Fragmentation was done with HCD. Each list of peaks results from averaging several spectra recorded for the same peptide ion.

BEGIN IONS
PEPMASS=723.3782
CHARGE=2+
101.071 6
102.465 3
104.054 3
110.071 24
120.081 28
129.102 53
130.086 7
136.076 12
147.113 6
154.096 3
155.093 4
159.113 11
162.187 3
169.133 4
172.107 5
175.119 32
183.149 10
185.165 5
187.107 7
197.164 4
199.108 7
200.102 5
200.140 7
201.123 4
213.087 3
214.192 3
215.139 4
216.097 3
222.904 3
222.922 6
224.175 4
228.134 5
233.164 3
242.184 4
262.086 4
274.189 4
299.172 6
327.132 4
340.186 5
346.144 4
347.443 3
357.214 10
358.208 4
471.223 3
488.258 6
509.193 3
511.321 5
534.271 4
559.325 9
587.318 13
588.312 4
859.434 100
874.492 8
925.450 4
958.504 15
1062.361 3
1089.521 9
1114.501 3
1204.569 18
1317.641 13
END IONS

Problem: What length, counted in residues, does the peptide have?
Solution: It has 12 residues.

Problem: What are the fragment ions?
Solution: 175.119 = y1 +R; 274.189 = y2 +V; 534.271 = y4 +C[Carboxymethyl]V; 859.434 = y7 +PVE; 958.504 = y8 +V; 1089.521 = y9 +M; 1204.569 = y10 +D; 1317.641 = y11 +L; 242.184 = b2 +KL; 357.214 = b3 +D; 488.258 = b4 +M; 587.318 = b5 +V; 224.175 = b2-H2O; 340.186 = b3-NH3; 471.223 = b4-NH3; 214.192 = a2; 559.325 = a5; 346.144 = int. DMV; 104.054 = Imm-M; 588.312 = b5 M+1

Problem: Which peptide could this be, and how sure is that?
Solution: KLDMVPVEC[Carboxymethyl]VVR
Assignment confidence: almost certain
Other possibilities: nothing close

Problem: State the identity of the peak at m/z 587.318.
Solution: The ion at m/z 587.318 is b5, corresponding to the first 5 residues (KLDMV), charge 1+.

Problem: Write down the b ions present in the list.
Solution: b2, b3, b4 and b5.

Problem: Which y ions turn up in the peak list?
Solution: y1, y2, y4, y7, y8, y9, y10 and y11.